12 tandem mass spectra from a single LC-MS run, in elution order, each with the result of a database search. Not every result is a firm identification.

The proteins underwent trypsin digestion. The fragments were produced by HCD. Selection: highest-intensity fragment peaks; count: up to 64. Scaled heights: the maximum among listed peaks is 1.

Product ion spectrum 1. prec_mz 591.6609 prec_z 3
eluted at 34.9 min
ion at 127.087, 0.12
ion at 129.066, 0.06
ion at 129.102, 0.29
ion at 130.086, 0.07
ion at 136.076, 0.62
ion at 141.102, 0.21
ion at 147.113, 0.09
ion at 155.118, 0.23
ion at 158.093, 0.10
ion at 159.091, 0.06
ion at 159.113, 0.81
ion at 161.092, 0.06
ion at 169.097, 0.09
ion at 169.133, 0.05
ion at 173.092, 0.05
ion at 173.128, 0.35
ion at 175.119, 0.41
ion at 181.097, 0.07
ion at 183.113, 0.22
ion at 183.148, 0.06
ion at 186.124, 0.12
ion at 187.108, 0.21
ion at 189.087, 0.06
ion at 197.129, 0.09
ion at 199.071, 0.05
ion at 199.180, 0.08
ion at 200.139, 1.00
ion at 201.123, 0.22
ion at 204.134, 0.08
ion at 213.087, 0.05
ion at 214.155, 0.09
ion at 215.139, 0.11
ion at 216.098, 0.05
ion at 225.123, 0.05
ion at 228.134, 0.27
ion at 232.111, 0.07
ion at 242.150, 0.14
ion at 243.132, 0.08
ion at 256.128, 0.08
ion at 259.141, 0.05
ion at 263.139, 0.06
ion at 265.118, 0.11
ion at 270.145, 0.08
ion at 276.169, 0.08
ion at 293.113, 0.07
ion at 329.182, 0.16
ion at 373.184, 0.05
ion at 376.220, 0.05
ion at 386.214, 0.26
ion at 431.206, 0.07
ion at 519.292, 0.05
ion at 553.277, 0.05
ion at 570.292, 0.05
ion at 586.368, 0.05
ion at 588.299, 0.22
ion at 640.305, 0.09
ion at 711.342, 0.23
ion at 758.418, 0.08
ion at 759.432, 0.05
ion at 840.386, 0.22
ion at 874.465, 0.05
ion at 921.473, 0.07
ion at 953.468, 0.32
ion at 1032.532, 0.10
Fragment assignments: y1-H2O = 129.102, y1-NH3 = 130.086, y1 = 147.113, a2 = 159.113, b2-H2O = 169.097, y2-H2O = 186.124, b2 = 187.108, y2 = 204.134, b3-H2O = 256.128, y4 = 376.220, y6-H2O = 570.292, y6 = 588.299, y8 = 874.465, y10 = 1032.532
Possible peptides:
1. SVSLQLISATK[Carbamidomethyl]PDATGK - weak

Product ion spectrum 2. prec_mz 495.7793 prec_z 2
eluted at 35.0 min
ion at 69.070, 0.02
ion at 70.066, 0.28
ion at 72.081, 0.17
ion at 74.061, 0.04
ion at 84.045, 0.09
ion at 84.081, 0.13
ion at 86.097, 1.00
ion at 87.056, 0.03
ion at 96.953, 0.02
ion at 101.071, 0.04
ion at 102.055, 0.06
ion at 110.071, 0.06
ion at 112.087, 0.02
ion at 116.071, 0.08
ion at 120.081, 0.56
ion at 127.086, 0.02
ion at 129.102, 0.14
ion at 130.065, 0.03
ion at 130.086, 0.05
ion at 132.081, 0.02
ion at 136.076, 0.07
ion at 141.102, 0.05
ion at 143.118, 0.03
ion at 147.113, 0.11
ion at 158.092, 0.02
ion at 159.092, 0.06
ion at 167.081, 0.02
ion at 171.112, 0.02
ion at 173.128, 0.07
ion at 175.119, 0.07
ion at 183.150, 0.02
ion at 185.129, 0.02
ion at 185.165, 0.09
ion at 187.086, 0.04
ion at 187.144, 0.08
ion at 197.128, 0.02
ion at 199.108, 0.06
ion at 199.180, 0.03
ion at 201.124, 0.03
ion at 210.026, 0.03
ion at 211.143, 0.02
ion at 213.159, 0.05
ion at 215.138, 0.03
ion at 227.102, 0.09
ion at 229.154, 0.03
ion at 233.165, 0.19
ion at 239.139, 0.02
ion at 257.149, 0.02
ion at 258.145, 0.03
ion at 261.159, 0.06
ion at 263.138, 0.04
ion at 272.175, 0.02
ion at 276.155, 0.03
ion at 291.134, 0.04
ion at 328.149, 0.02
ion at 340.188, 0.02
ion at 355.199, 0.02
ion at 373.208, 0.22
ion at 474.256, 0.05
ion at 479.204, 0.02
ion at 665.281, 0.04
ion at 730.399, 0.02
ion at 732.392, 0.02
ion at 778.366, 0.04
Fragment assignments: imm. P = 70.066, imm. T = 74.061, imm. E-H2O = 84.045, imm. K-NH3 = 84.081, imm. L/I = 86.097, imm. E = 102.055, imm. F = 120.081, y1-H2O = 129.102, y1-NH3 = 130.086, y1 = 147.113, TP-CO internal = 171.112, IT-CO internal = 187.144, IT-H2O internal = 197.128, TP internal = 199.108, IT internal = 215.138, PE internal = 227.102, E[Methyl]I-CO internal = 229.154, a2 = 233.165, E[Methyl]I-H2O internal = 239.139, E[Methyl]I internal = 257.149, y2-H2O = 258.145, b2 = 261.159, FE[Methyl]-CO internal = 263.138, y2 = 276.155, FE[Methyl] internal = 291.134, TPE internal = 328.149, y3-H2O = 355.199, y3 = 373.208, y4 = 474.256, y6 = 730.399
Possible peptides:
1. LFE[Methyl]ITPEK - strong
Bond coverage: 5 of 7

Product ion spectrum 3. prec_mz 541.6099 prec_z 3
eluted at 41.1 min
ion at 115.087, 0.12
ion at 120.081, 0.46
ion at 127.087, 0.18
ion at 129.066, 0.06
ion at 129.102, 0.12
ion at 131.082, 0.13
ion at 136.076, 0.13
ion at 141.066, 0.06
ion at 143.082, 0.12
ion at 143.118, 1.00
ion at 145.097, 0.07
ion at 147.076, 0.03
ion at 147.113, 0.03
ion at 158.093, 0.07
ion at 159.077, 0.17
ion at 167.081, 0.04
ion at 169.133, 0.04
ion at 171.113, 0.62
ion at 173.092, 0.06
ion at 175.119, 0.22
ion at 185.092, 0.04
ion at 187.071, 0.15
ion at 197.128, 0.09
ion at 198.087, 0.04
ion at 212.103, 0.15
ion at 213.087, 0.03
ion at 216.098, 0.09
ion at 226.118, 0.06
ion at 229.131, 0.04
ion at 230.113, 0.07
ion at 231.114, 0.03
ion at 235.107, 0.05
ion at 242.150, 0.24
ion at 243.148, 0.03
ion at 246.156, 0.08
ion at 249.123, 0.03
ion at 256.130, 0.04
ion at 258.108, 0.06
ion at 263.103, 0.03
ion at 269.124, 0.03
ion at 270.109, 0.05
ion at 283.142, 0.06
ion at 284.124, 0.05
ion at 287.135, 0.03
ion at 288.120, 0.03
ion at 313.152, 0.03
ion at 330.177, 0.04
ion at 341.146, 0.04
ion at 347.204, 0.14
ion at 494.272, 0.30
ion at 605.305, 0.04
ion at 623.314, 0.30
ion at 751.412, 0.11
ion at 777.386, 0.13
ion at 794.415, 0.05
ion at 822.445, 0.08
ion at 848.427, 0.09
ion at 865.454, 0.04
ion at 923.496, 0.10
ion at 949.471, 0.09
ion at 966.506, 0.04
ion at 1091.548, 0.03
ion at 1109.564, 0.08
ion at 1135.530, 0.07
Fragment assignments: AA-CO internal = 115.087, imm. F = 120.081, AG internal = 129.066, AS-CO internal = 131.082, AS-H2O internal = 141.066, AA internal = 143.082, a2 = 143.118, TA-CO internal = 145.097, y1-NH3 = 158.093, AS internal = 159.077, b2 = 171.113, TA internal = 173.092, y1 = 175.119, GE internal = 187.071, SAG-H2O internal = 198.087, AAS-H2O internal = 212.103, SAG internal = 216.098, y2-NH3 = 229.131, AAS internal = 230.113, FT-H2O internal = 231.114, b3 = 242.150, y2 = 246.156, FT internal = 249.123, AGE internal = 258.108, GET-H2O internal = 270.109, ASAG internal = 287.135, GET internal = 288.120, y3-NH3 = 330.177, y3 = 347.204, y4 = 494.272, y5-H2O = 605.305, y5 = 623.314, y6-NH3 = 777.386, y6 = 794.415, y7-NH3 = 848.427, y7 = 865.454, y8-NH3 = 949.471, y8 = 966.506, y10-NH3 = 1135.530
Possible peptides:
1. GLAASAGETAK[Carbamyl]EFTAR - strong
Bond coverage: 10 of 15

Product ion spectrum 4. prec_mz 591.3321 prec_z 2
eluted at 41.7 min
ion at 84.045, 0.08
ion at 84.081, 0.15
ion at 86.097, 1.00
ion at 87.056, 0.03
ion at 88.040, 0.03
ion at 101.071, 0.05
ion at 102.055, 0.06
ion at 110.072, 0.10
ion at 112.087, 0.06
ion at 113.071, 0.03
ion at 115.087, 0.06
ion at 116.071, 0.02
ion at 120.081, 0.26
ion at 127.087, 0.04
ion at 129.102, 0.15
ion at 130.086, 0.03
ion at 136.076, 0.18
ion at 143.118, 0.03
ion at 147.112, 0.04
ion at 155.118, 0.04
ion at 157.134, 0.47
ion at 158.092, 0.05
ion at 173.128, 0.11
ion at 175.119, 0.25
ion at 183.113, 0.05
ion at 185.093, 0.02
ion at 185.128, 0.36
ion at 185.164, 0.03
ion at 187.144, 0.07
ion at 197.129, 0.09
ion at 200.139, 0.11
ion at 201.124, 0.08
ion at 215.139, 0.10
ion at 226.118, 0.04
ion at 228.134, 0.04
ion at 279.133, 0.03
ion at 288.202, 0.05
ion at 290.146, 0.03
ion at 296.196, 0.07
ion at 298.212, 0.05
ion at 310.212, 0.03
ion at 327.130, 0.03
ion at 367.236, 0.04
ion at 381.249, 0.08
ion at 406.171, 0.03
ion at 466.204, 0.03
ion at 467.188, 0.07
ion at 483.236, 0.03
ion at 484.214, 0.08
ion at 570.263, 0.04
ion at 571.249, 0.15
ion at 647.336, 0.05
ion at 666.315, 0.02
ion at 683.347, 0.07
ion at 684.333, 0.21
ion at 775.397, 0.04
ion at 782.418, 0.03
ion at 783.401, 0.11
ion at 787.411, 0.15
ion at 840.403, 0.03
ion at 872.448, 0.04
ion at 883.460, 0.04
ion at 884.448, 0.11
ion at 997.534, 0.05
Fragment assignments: imm. L/I = 86.097, imm. D = 88.040, imm. R-NH3 = 112.087, a2 = 157.134, y1-NH3 = 158.092, TV-CO internal = 173.128, y1 = 175.119, TV-H2O internal = 183.113, SP internal = 185.093, b2 = 185.128, LT-CO internal = 187.144, LT-H2O internal = 197.129, TV internal = 201.124, LT internal = 215.139, y2 = 290.146, b3 = 298.212, b4-H2O = 381.249, y4-H2O = 466.204, y4-NH3 = 467.188, y4 = 484.214, y5 = 571.249, y6-H2O = 666.315, y6 = 684.333, y7 = 783.401, y8 = 884.448, y9 = 997.534
Possible peptides:
1. AILTVLSPN[Ammonia-loss]DR - moderate

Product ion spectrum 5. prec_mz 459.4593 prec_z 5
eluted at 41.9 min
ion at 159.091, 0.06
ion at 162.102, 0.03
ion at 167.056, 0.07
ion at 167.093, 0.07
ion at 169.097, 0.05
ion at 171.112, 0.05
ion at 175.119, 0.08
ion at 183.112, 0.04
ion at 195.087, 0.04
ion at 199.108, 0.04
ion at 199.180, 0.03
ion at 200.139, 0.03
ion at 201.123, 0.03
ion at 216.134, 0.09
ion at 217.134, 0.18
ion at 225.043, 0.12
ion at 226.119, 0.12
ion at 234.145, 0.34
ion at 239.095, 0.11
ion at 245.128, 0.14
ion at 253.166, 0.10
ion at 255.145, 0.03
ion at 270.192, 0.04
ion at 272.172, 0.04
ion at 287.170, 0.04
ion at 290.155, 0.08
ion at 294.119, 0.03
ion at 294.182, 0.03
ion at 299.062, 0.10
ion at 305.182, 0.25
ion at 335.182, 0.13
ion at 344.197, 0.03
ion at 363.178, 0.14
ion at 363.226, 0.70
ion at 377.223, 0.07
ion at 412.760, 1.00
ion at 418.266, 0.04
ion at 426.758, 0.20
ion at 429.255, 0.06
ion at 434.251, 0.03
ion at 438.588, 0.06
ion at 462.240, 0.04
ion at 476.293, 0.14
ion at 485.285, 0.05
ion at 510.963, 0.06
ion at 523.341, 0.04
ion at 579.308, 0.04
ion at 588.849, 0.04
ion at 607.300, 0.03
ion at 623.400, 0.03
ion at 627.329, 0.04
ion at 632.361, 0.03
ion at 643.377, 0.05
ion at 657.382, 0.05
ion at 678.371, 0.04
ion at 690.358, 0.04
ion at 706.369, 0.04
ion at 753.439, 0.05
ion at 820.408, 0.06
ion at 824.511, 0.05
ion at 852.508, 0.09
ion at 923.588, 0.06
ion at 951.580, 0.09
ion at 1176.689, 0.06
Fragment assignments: none made
Possible peptides: unassigned

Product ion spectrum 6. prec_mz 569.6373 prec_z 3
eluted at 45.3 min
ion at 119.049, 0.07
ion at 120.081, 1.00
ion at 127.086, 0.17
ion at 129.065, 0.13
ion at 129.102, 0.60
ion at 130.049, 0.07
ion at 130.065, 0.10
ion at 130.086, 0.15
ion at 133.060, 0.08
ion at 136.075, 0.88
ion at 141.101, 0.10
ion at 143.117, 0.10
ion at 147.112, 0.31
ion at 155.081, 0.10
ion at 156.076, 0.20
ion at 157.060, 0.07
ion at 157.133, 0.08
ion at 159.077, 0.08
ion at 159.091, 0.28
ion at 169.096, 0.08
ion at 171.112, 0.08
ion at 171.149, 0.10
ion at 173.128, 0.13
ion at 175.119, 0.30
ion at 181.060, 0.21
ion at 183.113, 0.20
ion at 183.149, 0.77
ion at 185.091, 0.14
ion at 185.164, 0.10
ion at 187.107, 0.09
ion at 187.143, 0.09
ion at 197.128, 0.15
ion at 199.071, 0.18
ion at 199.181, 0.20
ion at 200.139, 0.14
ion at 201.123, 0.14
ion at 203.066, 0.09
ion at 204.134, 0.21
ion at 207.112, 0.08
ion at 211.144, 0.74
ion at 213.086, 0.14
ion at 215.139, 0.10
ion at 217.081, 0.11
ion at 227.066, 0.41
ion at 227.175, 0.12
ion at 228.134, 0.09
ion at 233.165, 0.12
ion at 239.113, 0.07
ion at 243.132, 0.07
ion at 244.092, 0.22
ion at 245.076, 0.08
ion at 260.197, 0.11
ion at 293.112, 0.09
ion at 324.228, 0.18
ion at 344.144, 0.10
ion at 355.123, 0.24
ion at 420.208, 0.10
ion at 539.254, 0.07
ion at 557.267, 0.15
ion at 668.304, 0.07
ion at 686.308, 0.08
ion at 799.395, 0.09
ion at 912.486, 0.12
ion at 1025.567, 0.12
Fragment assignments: y1-H2O = 129.102, y1-NH3 = 130.086, y1 = 147.112, y2-NH3 = 187.107, y2 = 204.134, a2 = 217.081, b2-H2O = 227.066, b2 = 245.076, PLI internal = 324.228, b3-H2O = 355.123, y4 = 420.208, y5-H2O = 539.254, y5 = 557.267, y6-H2O = 668.304, y6 = 686.308, y7 = 799.395, y8 = 912.486, y9 = 1025.567
Possible peptides:
1. EDQVPLIIIQ[Deamidated]HTDGK - very strong
Bond coverage: 9 of 14

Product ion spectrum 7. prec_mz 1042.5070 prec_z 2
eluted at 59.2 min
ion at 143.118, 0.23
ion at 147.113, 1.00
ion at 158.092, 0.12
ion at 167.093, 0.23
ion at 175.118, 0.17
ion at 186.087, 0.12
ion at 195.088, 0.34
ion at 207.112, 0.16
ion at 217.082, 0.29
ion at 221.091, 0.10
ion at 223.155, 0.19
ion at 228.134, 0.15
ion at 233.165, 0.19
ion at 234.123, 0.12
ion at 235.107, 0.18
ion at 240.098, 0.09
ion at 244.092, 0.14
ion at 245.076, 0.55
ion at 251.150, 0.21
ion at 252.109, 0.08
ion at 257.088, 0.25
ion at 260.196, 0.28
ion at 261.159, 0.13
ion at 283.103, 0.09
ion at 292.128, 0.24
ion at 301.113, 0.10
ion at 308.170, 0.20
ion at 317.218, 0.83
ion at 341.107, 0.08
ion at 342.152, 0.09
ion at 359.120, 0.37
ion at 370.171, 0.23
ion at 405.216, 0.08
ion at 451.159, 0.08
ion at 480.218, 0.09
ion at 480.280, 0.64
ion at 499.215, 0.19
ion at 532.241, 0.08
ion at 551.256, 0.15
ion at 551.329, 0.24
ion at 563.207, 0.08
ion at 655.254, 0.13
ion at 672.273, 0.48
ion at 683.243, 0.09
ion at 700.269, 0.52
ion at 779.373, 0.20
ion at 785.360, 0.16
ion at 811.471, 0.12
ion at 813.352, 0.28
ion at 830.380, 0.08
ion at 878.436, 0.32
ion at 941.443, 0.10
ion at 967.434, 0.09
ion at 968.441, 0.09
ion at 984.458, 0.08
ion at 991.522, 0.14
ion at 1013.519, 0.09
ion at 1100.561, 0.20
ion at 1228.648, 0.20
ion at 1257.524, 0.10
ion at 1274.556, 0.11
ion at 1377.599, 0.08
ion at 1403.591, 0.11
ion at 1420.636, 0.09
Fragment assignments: y1 = 147.113, GH-CO internal = 167.093, GH internal = 195.088, AY-CO internal = 207.112, a2 = 217.082, YG internal = 221.091, HL-CO internal = 223.155, FL-CO internal = 233.165, AY internal = 235.107, EN internal = 244.092, b2 = 245.076, HL internal = 251.150, y2 = 260.196, FL internal = 261.159, AYG internal = 292.128, GHL internal = 308.170, y3 = 317.218, b3-H2O = 341.107, b3 = 359.120, LAYG internal = 405.216, y4 = 480.280, b5 = 563.207, a6 = 672.273, b6-NH3 = 683.243, b6 = 700.269, a7 = 785.360, y7 = 811.471, b7 = 813.352, b8-NH3 = 967.434, b8-NH3 isotope = 968.441, b8 = 984.458, y10 = 1100.561, b12-NH3 = 1403.591
Possible peptides:
1. DENFGHLK[Carbamyl]SSDFLAYGIK - strong
Bond coverage: 11 of 17

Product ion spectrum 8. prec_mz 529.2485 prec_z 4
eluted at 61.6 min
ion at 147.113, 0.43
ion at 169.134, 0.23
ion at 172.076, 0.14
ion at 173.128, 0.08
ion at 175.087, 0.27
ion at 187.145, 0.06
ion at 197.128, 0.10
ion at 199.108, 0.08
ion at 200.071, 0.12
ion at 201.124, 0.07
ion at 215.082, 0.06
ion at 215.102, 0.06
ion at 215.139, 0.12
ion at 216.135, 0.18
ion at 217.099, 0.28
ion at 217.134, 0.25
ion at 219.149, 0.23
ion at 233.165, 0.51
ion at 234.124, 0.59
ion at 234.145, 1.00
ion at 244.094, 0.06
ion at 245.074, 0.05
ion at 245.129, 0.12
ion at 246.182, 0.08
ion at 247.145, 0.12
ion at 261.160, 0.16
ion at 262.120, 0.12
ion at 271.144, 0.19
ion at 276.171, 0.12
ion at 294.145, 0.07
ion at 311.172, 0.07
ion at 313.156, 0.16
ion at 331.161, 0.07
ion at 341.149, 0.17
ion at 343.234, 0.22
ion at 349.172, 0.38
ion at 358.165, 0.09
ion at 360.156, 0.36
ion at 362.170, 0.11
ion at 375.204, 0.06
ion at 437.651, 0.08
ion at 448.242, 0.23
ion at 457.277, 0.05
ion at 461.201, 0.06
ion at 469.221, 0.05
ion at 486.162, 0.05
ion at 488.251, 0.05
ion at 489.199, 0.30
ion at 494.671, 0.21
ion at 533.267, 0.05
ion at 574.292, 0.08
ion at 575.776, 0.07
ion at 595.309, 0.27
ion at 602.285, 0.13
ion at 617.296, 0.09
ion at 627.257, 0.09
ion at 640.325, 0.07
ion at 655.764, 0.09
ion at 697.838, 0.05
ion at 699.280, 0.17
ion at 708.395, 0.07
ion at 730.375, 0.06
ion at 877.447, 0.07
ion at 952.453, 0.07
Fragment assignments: y1 = 147.113, a2 = 234.124, y2 = 246.182, b2 = 262.120, y3 = 343.234, b3 = 375.204, y4 = 457.277, y9++ = 533.267, y10-NH3++ = 574.292
Possible peptides:
1. NFLSGSDDNVISQIENPVK + a calcium ion in place of two protons (+37.947 Da) (site open) - weak

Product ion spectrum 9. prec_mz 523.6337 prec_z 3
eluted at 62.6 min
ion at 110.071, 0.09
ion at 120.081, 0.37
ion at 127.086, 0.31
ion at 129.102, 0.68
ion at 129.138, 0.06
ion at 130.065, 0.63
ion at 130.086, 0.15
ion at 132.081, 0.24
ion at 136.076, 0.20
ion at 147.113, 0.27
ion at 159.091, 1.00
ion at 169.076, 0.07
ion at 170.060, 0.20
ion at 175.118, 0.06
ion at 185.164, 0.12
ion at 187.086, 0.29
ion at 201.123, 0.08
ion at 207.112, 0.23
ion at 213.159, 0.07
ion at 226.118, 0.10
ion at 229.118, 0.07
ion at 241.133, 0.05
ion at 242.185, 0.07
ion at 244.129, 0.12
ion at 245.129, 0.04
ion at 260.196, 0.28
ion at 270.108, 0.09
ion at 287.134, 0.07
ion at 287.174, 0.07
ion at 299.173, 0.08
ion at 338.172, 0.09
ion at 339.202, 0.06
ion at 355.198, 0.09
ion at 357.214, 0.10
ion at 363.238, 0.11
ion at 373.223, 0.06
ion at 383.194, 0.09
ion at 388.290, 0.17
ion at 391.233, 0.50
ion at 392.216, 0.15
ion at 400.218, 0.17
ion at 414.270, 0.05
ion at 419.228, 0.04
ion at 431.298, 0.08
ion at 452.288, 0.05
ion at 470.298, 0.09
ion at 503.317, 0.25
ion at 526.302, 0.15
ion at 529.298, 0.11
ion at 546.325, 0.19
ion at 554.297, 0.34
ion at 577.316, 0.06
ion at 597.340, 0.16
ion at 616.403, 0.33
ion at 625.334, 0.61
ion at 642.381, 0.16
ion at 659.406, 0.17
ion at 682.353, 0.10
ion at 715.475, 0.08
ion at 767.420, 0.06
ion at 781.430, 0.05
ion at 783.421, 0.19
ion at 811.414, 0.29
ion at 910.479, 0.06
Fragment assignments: imm. F = 120.081, y1-H2O = 129.102, y1-NH3 = 130.086, imm. Y = 136.076, y1 = 147.113, imm. W = 159.091, a2 = 207.112, y2-H2O = 242.185, y2 = 260.196, KYV internal = 391.233, LDK[Carbamyl] internal = 400.218, y3-NH3 = 414.270, y3 = 431.298, y4-NH3 = 529.298, y4 = 546.325, KYVW internal = 577.316, a5 = 597.340, b5 = 625.334, y5-NH3 = 642.381, y5 = 659.406, a6 = 783.421, b6 = 811.414, b7 = 910.479
Possible peptides:
1. SFKYVWVLDK[Carbamyl]LK - strong
Bond coverage: 7 of 11

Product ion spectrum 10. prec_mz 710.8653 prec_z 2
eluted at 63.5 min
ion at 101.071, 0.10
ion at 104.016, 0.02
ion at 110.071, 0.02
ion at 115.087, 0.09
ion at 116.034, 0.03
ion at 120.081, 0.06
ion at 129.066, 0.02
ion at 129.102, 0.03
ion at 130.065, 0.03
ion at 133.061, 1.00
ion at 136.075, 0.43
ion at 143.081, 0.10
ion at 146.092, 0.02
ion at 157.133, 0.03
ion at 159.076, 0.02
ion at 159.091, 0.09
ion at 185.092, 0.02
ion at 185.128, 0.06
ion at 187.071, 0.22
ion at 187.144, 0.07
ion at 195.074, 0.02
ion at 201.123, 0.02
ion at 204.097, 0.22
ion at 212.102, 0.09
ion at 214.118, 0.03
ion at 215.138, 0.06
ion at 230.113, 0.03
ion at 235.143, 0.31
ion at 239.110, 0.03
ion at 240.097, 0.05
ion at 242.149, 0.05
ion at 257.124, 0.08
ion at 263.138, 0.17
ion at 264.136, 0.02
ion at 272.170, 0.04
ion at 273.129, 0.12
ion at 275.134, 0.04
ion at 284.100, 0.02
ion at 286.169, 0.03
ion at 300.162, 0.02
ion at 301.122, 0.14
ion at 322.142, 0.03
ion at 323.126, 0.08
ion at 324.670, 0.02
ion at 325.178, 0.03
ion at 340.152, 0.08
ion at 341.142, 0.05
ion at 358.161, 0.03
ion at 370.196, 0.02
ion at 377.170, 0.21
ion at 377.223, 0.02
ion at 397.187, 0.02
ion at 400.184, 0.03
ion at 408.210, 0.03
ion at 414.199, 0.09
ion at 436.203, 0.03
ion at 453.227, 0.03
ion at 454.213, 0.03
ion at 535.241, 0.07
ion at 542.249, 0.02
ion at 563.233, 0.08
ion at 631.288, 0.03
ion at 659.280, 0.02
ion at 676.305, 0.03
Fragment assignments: none made
Possible peptides: none found

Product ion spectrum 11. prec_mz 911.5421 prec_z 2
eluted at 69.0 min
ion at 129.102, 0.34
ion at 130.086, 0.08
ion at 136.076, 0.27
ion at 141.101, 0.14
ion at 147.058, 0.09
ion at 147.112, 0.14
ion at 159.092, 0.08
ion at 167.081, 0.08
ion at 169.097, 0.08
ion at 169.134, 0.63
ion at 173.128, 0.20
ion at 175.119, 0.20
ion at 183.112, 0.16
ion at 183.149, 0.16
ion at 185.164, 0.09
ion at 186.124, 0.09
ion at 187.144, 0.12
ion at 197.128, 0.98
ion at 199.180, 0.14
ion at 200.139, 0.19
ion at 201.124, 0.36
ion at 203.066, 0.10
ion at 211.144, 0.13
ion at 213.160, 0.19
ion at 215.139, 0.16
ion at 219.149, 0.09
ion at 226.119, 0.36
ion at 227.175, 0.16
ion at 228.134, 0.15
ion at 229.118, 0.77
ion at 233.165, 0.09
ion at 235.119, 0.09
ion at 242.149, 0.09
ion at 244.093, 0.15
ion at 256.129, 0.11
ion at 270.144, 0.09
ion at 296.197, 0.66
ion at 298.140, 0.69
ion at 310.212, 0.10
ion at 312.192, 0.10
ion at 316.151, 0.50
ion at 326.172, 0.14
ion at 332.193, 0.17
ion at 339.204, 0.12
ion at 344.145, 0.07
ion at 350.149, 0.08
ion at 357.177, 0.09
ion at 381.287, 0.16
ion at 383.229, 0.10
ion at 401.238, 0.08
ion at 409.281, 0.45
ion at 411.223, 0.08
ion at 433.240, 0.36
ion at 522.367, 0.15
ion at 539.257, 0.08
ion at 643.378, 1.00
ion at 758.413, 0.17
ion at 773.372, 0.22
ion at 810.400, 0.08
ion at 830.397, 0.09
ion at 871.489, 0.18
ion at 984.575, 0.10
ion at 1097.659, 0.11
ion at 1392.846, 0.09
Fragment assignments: y1-H2O = 129.102, y1-NH3 = 130.086, y1 = 147.112, a2 = 201.124, b2 = 229.118, PVV internal = 296.197, b3-H2O = 298.140, IPV internal = 310.212, PIT internal = 312.192, b3 = 316.151, IDP internal = 326.172, y3 = 332.193, IPVV internal = 409.281, b4-H2O = 411.223, y4 = 433.240, PVVLI internal = 522.367, y6 = 643.378, y8 = 871.489, y9 = 984.575, y10 = 1097.659, y13 = 1392.846
Possible peptides:
1. LDSIPVVLIIDPITGQK picked at isotope +1 - very strong
Bond coverage: 10 of 16

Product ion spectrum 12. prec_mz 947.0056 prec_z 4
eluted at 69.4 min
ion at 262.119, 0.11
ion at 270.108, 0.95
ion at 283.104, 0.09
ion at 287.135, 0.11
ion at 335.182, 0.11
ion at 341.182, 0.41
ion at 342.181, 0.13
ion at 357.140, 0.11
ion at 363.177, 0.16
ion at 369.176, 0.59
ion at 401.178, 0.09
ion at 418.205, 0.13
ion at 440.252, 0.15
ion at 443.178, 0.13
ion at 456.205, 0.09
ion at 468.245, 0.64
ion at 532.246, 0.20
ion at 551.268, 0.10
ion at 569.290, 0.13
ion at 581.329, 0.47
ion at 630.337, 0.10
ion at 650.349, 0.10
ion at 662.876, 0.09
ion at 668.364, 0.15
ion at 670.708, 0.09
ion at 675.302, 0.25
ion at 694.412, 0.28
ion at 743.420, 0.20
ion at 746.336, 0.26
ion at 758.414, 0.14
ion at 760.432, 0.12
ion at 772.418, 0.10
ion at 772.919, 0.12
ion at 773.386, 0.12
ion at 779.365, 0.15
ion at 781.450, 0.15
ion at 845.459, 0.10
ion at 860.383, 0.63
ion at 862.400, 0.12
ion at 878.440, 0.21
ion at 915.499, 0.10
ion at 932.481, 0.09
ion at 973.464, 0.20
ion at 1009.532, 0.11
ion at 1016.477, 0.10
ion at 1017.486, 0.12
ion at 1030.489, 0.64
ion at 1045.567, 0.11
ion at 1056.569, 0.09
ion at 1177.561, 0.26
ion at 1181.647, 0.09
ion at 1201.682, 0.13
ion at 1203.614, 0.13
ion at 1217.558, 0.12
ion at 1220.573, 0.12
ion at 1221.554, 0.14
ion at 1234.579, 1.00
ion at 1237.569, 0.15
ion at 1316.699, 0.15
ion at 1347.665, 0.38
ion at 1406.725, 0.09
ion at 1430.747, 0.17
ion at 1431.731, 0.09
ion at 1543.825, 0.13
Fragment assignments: y2-NH3 = 287.135, y3-NH3 = 401.178, y3 = 418.205, y4 = 532.246, b6 = 569.290, y12++ = 650.349, y9 = 1016.477, y9 isotope = 1017.486
Possible peptides:
1. LSPGDVFVIPAGHPVAINASSDLNLIGLGINAENNER picked at isotope +1 - weak
2. LSPGDVFVIPAGHPVAINASSDLN[Deamidated]LIGLGINAENNER - very weak
The 1 Da shift has two readings: isotope or deamidation.